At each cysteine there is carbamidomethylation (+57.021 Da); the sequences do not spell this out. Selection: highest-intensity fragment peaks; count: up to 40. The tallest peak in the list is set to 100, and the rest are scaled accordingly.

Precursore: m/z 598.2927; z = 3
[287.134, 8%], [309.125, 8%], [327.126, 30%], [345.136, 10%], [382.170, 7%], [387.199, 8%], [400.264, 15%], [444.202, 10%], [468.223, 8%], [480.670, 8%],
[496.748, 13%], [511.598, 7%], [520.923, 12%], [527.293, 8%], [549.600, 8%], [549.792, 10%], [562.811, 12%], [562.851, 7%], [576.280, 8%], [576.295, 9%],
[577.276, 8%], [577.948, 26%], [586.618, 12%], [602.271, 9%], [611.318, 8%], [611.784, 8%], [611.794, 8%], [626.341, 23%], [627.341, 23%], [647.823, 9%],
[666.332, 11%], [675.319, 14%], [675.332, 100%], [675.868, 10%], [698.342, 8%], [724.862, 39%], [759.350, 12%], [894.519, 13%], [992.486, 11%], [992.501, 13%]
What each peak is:
| m/z | ion |
|---|---|
| 675.33 | y12²⁺ |
| 444.20 | b4 |
| 666.33 | y12-H2O²⁺ |
| 611.32 | b6-H2O |
Candidates, best first:
- IDSQGKHEIAAEHSDR [0.45]
Precursor neutral mass: 1791.856 Da

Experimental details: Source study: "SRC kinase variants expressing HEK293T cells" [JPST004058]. The sample was taken from Homo sapiens. The peptides come from proteins digested with trypsin.